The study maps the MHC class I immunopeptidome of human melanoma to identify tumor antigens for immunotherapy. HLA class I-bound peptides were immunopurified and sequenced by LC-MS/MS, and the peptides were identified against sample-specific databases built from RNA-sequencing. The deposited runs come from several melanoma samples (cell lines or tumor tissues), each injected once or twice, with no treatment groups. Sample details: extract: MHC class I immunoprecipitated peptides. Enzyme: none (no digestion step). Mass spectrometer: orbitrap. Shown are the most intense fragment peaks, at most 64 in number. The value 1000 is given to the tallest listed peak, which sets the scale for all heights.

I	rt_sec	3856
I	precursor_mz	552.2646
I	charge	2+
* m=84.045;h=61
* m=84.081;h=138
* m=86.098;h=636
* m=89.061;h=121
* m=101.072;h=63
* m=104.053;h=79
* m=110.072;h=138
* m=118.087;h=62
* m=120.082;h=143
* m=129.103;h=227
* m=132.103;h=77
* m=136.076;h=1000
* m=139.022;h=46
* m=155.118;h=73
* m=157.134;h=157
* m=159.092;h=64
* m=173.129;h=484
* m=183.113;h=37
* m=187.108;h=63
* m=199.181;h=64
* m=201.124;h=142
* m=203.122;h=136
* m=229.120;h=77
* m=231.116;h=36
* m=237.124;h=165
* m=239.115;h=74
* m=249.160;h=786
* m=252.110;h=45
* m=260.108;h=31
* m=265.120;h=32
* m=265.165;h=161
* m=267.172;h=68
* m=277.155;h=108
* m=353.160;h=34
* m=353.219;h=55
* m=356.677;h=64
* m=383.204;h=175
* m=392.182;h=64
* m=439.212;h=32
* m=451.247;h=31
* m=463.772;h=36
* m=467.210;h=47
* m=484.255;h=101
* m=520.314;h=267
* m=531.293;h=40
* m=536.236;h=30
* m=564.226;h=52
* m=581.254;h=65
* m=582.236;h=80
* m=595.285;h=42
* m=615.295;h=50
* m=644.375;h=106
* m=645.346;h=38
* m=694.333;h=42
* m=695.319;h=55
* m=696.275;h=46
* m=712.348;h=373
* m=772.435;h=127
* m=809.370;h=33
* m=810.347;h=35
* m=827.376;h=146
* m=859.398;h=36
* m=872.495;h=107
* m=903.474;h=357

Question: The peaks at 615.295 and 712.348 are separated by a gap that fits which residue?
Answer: That is a gap of 97.053, so it matches proline (P) (residue mass 97.053).

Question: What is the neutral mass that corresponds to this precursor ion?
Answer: The m/z less the proton mass (1.00728), all multiplied by 2, is 1102.515 Da.

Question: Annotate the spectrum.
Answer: y1 at 132.103; y3 at 383.204; y4 at 484.255; y5 at 615.295; y6 at 712.348; y6 2+ at 356.677; y7 at 827.376; b2 at 277.155; b3 at 392.182; y2-NH3 at 229.120; y6-H2O at 694.333; y6-NH3 at 695.319; y7-H2O at 809.370; y7-NH3 at 810.347; a2 at 249.160; int. TH at 239.115; int. HN at 252.110; int. THN at 353.160; int. PMTH at 467.210; int. PMTHN at 581.254; Imm-L/I at 86.098; Imm-M at 104.053; Imm-H at 110.072; Imm-Y at 136.076

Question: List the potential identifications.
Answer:
- YIDPMTHNL [confident, 99%]

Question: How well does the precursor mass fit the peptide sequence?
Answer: +2.6 ppm, based on a calculated m/z of 552.2631.

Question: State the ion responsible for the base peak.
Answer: For m/z 136.076, the assignment is Imm-Y: the immonium ion of tyrosine.

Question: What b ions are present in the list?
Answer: b2 and b3.